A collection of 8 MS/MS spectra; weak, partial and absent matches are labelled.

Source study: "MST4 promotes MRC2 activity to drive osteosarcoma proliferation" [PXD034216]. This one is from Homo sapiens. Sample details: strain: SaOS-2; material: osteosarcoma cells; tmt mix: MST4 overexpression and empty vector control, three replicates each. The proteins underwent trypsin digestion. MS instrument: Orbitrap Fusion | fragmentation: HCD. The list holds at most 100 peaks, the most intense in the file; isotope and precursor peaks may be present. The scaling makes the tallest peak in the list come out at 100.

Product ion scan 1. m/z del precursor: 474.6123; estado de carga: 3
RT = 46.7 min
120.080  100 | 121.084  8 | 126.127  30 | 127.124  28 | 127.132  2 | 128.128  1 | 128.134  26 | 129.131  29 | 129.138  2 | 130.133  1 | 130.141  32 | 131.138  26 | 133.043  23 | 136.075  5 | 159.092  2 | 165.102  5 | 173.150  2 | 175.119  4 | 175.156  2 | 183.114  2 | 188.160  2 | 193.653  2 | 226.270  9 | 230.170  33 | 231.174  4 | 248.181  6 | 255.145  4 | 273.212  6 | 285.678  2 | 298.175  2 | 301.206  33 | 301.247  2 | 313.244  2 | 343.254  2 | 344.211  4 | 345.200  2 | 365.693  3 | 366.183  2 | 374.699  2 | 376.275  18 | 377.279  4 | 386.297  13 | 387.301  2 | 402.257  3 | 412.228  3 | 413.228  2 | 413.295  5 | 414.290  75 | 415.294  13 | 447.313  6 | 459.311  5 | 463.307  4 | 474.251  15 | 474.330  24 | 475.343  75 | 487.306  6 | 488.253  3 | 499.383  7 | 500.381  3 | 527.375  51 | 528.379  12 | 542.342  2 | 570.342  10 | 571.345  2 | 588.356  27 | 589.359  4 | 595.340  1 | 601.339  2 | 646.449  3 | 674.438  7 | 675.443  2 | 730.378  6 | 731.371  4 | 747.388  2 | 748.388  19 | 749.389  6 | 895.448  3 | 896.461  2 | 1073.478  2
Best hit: [+229.1629]-AIIFC[+57.0215]ET[-18.0106]K[+229.1629] 85%
Explained peaks: Imm-F = 120.080, Imm-F iso1 = 121.084, reporter ion = 126.127, reporter ion = 127.124, reporter ion = 127.132, reporter ion = 128.128, reporter ion = 128.134, reporter ion = 129.131, reporter ion = 129.138, reporter ion = 130.133, reporter ion = 130.141, reporter ion = 131.138, Imm-C(cam) = 133.043, tag ion = 230.170, tag ion iso1 = 231.174, a1 = 273.212, y3-H2O 2+ = 285.678, b1 = 301.206, y4-H2O 2+ = 365.693, y4-NH3 2+ = 366.183, y4 2+ = 374.699, y1 = 376.275, y1 iso1 = 377.279, a2 = 386.297, a2 iso1 = 387.301, b2 = 414.290, b2 iso1 = 415.294, y2 = 459.311, a3 = 499.383, b3 = 527.375, b3 iso1 = 528.379, y3-H2O = 570.342, y3-H2O iso1 = 571.345, y3 = 588.356, y3 iso1 = 589.359, a4 = 646.449, b4 = 674.438, b4 iso1 = 675.443, y4-H2O = 730.378, y4 = 748.388, y4 iso1 = 749.389, y5 = 895.448

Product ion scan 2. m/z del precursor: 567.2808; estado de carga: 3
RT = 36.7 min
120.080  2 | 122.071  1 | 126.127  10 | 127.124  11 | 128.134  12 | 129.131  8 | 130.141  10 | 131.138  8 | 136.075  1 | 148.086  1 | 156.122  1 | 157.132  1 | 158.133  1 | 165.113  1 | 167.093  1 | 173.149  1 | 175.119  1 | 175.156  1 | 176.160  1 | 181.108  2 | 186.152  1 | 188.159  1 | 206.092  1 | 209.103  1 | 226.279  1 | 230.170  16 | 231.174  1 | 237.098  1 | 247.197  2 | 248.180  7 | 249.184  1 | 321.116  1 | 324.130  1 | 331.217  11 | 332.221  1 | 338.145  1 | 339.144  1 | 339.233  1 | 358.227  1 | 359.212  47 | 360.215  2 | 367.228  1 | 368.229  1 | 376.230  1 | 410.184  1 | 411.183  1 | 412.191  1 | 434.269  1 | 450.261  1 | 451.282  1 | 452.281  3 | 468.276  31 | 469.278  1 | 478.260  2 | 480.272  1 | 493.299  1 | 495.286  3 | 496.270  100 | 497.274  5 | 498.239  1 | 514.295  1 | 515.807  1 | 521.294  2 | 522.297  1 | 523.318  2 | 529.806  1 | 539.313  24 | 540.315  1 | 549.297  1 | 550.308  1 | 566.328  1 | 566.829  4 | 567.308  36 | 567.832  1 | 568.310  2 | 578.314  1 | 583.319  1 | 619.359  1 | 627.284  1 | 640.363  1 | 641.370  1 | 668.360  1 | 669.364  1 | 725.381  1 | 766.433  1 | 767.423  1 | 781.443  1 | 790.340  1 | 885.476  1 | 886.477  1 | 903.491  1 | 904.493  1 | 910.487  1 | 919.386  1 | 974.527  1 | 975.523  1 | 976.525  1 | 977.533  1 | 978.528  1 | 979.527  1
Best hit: [+229.1629]-GYAFIEYEH[+57.0215]ER 25%
Explained peaks: Imm-F = 120.080, reporter ion = 126.127, reporter ion = 127.124, reporter ion = 128.134, reporter ion = 129.131, reporter ion = 130.141, reporter ion = 131.138, Imm-Y = 136.075, y1 = 175.119, tag ion = 230.170, tag ion iso1 = 231.174, b2 = 450.261, a3 = 493.299, y3 = 498.239, b3 = 521.294, b3 iso1 = 522.297, y4 = 627.284, a4 = 640.363, a4 iso1 = 641.370, b4 = 668.360, b4 iso1 = 669.364, b5 = 781.443, y5 = 790.340, b6 = 910.487, y6 = 919.386

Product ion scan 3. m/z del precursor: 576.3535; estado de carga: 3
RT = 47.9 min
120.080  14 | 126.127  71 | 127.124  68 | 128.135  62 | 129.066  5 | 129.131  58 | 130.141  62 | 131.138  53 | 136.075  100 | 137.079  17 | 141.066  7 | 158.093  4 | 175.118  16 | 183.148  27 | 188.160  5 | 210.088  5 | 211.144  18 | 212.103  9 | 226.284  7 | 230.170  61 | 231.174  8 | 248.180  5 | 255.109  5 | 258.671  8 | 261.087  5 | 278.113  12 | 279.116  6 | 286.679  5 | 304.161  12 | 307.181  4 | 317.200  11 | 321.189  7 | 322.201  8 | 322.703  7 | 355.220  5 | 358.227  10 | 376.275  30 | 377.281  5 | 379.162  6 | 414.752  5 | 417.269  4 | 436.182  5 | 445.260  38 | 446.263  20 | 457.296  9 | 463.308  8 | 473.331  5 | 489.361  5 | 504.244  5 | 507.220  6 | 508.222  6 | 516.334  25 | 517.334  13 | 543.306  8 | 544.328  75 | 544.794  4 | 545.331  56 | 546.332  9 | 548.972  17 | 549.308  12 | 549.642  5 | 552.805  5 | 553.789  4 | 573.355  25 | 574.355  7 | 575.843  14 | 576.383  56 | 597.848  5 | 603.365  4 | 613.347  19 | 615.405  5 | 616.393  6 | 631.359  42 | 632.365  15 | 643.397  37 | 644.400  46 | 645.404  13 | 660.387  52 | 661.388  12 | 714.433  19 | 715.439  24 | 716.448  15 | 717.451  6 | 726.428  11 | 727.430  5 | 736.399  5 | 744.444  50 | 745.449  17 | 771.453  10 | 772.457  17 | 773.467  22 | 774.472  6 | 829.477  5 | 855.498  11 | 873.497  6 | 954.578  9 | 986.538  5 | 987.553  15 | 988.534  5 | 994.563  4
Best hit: [+229.1629]-QVSSIPIISGGT[-18.0106]K[+229.1629] 90%
Explained peaks: reporter ion = 126.127, reporter ion = 127.124, reporter ion = 128.135, reporter ion = 129.131, reporter ion = 130.141, reporter ion = 131.138, tag ion = 230.170, tag ion iso1 = 231.174, y3 2+ = 258.671, b1 = 358.227, y1 = 376.275, y1 iso1 = 377.281, b2 = 457.296, y3 = 516.334, y3 iso1 = 517.334, b3 = 544.328, b3 iso1 = 545.331, b3 iso2 = 546.332, y4 = 573.355, y4 iso1 = 574.355, a4 = 603.365, b4-H2O = 613.347, b4 = 631.359, b4 iso1 = 632.365, y5 = 660.387, y5 iso1 = 661.388, a5 = 716.448, a5 iso1 = 717.451, b5-H2O = 726.428, b5-H2O iso1 = 727.430, b5 = 744.444, b5 iso1 = 745.449, y6 = 773.467, y6 iso1 = 774.472, b7 = 954.578

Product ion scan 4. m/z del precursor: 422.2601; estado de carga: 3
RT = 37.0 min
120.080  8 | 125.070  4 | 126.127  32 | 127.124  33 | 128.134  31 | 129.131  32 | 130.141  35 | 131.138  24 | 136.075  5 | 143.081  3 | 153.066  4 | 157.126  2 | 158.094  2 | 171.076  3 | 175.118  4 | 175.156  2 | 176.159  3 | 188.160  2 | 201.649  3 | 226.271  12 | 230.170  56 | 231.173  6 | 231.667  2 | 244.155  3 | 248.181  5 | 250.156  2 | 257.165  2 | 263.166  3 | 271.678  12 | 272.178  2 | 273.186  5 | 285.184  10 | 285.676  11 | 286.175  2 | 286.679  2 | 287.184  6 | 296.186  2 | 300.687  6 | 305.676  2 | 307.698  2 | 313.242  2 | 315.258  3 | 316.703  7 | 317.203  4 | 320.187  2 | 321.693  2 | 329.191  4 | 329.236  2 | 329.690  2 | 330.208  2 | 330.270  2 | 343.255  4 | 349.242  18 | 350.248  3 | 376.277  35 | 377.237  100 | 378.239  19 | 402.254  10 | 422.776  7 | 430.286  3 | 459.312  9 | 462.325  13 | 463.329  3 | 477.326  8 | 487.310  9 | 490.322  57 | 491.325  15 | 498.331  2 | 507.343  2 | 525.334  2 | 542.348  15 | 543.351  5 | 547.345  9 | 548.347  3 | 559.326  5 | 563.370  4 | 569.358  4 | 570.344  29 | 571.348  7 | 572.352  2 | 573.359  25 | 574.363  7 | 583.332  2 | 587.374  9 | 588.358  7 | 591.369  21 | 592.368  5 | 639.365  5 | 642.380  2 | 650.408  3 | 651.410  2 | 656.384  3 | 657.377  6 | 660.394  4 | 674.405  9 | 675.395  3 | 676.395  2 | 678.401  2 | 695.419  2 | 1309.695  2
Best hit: [+229.1629]-FLTSQT[-18.0106]K[+229.1629] 75%; alternatively [+229.1629]-FLTS[-18.0106]QTK[+229.1629] 5%
Explained peaks, taking the likeliest candidate: Imm-F = 120.080, reporter ion = 126.127, reporter ion = 127.124, reporter ion = 128.134, reporter ion = 129.131, reporter ion = 130.141, reporter ion = 131.138, tag ion = 230.170, tag ion iso1 = 231.173, y3-H2O 2+ = 285.184, y3-NH3 2+ = 285.676, y3-NH3 2+ iso1 = 286.175, y4-NH3 2+ = 329.191, y4-NH3 2+ iso1 = 329.690, a1 = 349.242, a1 iso1 = 350.248, y1 = 376.277, b1 = 377.237, b1 iso1 = 378.239, y2 = 459.312, a2 = 462.325, a2 iso1 = 463.329, b2 = 490.322, b2 iso1 = 491.325, a3 = 563.370, y3-H2O = 569.358, y3-NH3 = 570.344, y3-NH3 iso1 = 571.348, y3-NH3 iso2 = 572.352, b3-H2O = 573.359, b3-H2O iso1 = 574.363, y3 = 587.374, b3 = 591.369, b3 iso1 = 592.368, a4 = 650.408, a4 iso1 = 651.410, y4-H2O = 656.384, y4-NH3 = 657.377, b4-H2O = 660.394, y4 = 674.405, b4 = 678.401

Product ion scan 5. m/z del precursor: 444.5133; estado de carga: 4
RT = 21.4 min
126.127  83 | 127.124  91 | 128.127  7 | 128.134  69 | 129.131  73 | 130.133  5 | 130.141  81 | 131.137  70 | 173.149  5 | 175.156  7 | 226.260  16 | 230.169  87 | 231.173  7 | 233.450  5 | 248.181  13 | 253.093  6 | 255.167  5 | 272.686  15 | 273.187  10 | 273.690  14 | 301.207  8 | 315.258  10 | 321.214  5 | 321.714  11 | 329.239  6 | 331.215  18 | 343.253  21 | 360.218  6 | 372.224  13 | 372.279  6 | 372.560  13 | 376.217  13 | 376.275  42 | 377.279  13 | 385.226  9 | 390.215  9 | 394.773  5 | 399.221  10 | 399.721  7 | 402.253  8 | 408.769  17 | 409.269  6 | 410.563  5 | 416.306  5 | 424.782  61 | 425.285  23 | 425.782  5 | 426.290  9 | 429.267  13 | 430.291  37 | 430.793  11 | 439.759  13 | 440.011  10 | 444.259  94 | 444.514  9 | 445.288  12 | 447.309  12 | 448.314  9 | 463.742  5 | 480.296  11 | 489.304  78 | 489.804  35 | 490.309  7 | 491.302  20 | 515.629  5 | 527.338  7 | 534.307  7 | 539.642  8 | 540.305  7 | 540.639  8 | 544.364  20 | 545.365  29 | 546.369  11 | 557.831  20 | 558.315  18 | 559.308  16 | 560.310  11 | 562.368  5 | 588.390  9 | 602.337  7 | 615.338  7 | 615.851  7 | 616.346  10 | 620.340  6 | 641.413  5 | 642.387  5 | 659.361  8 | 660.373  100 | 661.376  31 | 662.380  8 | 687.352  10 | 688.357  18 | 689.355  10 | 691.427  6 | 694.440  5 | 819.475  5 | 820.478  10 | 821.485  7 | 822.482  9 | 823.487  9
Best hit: [+229.1629]-LTTDHEK[+229.1629]DK[+229.1629] isolated at M+1 99%
Explained peaks: reporter ion = 126.127, reporter ion = 127.124, reporter ion = 128.127, reporter ion = 128.134, reporter ion = 129.131, reporter ion = 130.133, reporter ion = 130.141, reporter ion = 131.137, tag ion = 230.169, tag ion iso1 = 231.173, internal DH = 253.093, a1 = 315.258, b1 = 343.253, y5 3+ = 372.224, y5 3+ iso1 = 372.560, y1 = 376.275, y1 iso1 = 377.279, b5-H2O 2+ = 390.215, b5 2+ = 399.221, b5 2+ iso1 = 399.721, y6 3+ = 410.563, a2 = 416.306, y3 2+ = 424.782, y3 2+ iso1 = 425.285, y3 2+ iso2 = 425.782, precursor-H2O 4+ = 439.759, precursor-NH3 4+ = 440.011, precursor 4+ = 444.259, b6 2+ = 463.742, y4-H2O 2+ = 480.296, y4 2+ = 489.304, y4 2+ iso1 = 489.804, y4 2+ iso2 = 490.309, y2 = 491.302, b3-H2O = 527.338, y5 2+ = 557.831, internal EK[+229.1629]D = 602.337, b4 = 660.373, b4 iso1 = 661.376, b4 iso2 = 662.380

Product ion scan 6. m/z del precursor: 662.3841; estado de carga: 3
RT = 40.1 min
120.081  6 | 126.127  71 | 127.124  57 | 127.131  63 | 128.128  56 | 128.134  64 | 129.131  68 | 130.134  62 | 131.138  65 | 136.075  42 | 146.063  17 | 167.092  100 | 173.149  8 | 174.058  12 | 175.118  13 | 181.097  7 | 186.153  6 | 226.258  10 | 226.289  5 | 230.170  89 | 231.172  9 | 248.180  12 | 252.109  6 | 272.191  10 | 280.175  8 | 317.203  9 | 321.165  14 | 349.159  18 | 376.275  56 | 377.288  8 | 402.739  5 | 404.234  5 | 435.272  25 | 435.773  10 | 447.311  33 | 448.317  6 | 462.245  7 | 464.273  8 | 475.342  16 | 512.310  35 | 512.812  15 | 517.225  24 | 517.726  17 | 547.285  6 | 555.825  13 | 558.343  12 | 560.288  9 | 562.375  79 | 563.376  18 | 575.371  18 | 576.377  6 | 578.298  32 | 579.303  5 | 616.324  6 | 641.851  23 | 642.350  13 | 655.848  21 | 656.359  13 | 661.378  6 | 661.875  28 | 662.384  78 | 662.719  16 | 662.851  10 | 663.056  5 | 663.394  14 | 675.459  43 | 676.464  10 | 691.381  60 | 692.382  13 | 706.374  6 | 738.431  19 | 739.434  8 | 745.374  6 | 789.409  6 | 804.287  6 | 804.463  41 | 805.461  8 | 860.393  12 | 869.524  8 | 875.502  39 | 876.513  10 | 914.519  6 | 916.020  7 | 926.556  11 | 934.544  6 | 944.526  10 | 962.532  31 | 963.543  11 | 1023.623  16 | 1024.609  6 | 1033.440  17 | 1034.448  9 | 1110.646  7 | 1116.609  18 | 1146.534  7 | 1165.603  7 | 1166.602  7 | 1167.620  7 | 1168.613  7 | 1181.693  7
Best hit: [+229.1629]-SSSSLLASPGH[+57.0215]ISVK[+229.1629] 90%
Explained peaks: reporter ion = 126.127, reporter ion = 127.124, reporter ion = 127.131, reporter ion = 128.128, reporter ion = 128.134, reporter ion = 129.131, reporter ion = 130.134, reporter ion = 131.138, tag ion = 230.170, tag ion iso1 = 231.172, internal GH[+57.0215] = 252.109, b1 = 317.203, internal PGH[+57.0215] = 349.159, y1 = 376.275, b2 = 404.234, y5 2+ = 435.272, y5 2+ iso1 = 435.773, internal PGH[+57.0215]I = 462.245, y2 = 475.342, y7 2+ = 512.310, y7 2+ iso1 = 512.812, y8 2+ = 555.825, b4-H2O = 560.288, y3 = 562.375, y3 iso1 = 563.376, b4 = 578.298, b4 iso1 = 579.303, b11 2+ = 655.848, precursor 3+ = 662.384, precursor 3+ iso1 = 662.719, precursor 3+ iso2 = 663.056, y4 = 675.459, y4 iso1 = 676.464, b5 = 691.381, b5 iso1 = 692.382, b6 = 804.463, b6 iso1 = 805.461, b7 = 875.502, y6 = 926.556, a8 = 934.544, b8-H2O = 944.526, b8 = 962.532, b8 iso1 = 963.543, y7 = 1023.623, y8 = 1110.646, b10 = 1116.609, y9 = 1181.693

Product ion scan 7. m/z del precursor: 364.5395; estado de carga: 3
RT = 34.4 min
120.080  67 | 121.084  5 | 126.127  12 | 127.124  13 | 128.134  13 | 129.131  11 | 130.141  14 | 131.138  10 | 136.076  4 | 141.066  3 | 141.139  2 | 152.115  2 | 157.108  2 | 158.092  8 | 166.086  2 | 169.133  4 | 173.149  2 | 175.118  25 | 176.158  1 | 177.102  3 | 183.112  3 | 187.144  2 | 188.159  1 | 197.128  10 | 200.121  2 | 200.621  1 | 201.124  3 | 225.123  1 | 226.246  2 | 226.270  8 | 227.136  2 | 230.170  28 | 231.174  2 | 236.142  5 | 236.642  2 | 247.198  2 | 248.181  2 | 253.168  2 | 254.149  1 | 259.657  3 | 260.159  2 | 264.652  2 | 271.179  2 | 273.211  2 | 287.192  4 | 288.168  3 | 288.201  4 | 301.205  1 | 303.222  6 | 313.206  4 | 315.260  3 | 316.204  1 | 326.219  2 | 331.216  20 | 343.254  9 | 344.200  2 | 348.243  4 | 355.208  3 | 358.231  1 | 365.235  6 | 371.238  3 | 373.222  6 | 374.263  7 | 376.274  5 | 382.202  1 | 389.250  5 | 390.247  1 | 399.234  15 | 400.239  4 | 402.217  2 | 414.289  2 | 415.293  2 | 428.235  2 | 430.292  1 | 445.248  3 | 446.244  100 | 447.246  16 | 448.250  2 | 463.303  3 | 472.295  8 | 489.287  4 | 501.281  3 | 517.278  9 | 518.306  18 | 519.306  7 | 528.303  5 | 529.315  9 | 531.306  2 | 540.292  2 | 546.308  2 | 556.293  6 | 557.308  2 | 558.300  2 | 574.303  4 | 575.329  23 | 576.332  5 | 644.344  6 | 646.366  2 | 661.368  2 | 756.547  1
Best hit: [+229.1629]-TDAGFT[-18.0106]LR 70%
Explained peaks: Imm-F = 120.080, Imm-F iso1 = 121.084, reporter ion = 126.127, reporter ion = 127.124, reporter ion = 128.134, reporter ion = 129.131, reporter ion = 130.141, reporter ion = 131.138, y1-H2O = 157.108, y1-NH3 = 158.092, internal T[-18.0106]L-CO = 169.133, y1 = 175.118, internal T[-18.0106]L = 197.128, tag ion = 230.170, tag ion iso1 = 231.174, y4 2+ = 259.657, y4 2+ iso1 = 260.159, y2-NH3 = 271.179, y5 2+ = 288.168, y2 = 288.201, a1 = 303.222, b1 = 331.216, y3 = 371.238, b2-H2O = 428.235, b2 = 446.244, b2 iso1 = 447.246, b2 iso2 = 448.250, a3 = 489.287, y4-NH3 = 501.281, b3 = 517.278, y4 = 518.306, y4 iso1 = 519.306, precursor 2+ = 546.308, b4-H2O = 556.293, y5-NH3 = 558.300, b4 = 574.303, y5 = 575.329, y5 iso1 = 576.332, y6 = 646.366

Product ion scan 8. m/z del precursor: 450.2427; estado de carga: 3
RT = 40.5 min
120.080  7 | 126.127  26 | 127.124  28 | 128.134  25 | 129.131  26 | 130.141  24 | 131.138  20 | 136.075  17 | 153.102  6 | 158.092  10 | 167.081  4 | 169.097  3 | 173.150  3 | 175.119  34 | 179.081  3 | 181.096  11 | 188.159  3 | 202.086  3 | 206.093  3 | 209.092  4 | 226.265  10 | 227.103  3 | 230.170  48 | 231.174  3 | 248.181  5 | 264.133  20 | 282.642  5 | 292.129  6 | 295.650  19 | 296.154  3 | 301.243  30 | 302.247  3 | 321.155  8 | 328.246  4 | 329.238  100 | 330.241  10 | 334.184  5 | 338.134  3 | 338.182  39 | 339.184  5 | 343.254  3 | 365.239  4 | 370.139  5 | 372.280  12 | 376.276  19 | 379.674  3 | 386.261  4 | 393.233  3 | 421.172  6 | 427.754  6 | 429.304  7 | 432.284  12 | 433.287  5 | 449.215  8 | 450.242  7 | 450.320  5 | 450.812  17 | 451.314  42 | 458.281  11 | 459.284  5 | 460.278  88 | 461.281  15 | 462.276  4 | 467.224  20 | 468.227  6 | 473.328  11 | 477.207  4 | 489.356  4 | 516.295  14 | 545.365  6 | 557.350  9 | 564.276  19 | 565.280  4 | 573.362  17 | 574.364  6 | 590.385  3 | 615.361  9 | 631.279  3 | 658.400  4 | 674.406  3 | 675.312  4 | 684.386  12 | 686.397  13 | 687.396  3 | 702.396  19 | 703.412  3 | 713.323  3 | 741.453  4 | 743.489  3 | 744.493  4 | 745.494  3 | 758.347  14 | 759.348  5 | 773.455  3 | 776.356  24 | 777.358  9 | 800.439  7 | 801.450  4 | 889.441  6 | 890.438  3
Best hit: [+229.1629]-VMLET[-18.0106]PEYR 65%; alternatively [+229.1629]-VMLE[-18.0106]TPEYR 25%
Explained peaks, taking the likeliest candidate: reporter ion = 126.127, reporter ion = 127.124, reporter ion = 128.134, reporter ion = 129.131, reporter ion = 130.141, reporter ion = 131.138, Imm-Y = 136.075, internal T[-18.0106]P-CO = 153.102, y1-NH3 = 158.092, y1 = 175.119, internal T[-18.0106]P = 181.096, internal PE-H2O = 209.092, internal PE = 227.103, tag ion = 230.170, tag ion iso1 = 231.174, y4 2+ = 282.642, a1 = 301.243, a1 iso1 = 302.247, y2-NH3 = 321.155, b1 = 329.238, b1 iso1 = 330.241, y2 = 338.182, y2 iso1 = 339.184, y6-H2O 2+ = 379.674, a2 = 432.284, a2 iso1 = 433.287, y3-H2O = 449.215, precursor 3+ = 450.242, b2 = 460.278, b2 iso1 = 461.281, y3 = 467.224, y3 iso1 = 468.227, a3 = 545.365, y4 = 564.276, y4 iso1 = 565.280, b3 = 573.362, b3 iso1 = 574.364, y6-H2O = 758.347, y6-H2O iso1 = 759.348, y6 = 776.356, y6 iso1 = 777.358, y7 = 889.441, y7 iso1 = 890.438